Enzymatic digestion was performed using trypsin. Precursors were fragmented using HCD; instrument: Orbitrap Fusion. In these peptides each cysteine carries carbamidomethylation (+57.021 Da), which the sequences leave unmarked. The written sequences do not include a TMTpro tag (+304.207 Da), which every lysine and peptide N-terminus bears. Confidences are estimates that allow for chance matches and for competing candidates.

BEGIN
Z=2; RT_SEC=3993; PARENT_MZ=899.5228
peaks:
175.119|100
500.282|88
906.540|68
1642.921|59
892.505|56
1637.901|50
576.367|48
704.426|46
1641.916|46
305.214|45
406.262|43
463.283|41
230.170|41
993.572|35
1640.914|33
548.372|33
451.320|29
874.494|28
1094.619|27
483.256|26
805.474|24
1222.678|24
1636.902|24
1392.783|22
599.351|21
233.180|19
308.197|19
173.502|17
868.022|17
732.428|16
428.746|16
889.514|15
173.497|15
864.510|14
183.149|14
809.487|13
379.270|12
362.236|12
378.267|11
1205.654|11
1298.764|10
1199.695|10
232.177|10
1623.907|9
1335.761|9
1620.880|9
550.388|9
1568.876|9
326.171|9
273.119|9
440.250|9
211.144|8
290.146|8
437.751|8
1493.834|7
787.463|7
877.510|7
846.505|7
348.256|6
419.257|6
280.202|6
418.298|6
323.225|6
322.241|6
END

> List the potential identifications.
TGIQTSPPIVPLDR
Confidence: high

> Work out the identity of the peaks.
mz,ion
175.119,y1
500.282,y4
906.540,y8
892.505,b6
576.367,b3
704.426,b4
305.214,tag ion
406.262,b1
463.283,b2
993.572,y9
548.372,a3
874.494,b6-H2O
1094.619,y10
483.256,y4-NH3
805.474,b5
1222.678,y11
1392.783,y13
599.351,y5
308.197,PPI internal
889.514,y8-NH3
864.510,a6
183.149,PI-CO internal
809.487,y7
378.267,a1
1205.654,y11-NH3
1298.764,b10
1199.695,b9
1335.761,y12
326.171,PLD internal
273.119,y2-NH3
211.144,PI internal
290.146,y2
787.463,b5-H2O

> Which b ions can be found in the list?
b1, b2, b3, b4, b5, b6, b9 and b10.

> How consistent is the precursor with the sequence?
Calculated m/z 899.5233 implies an error of -0.6 ppm.

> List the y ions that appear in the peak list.
y1, y2, y4, y5, y7, y8, y9, y10, y11, y12 and y13.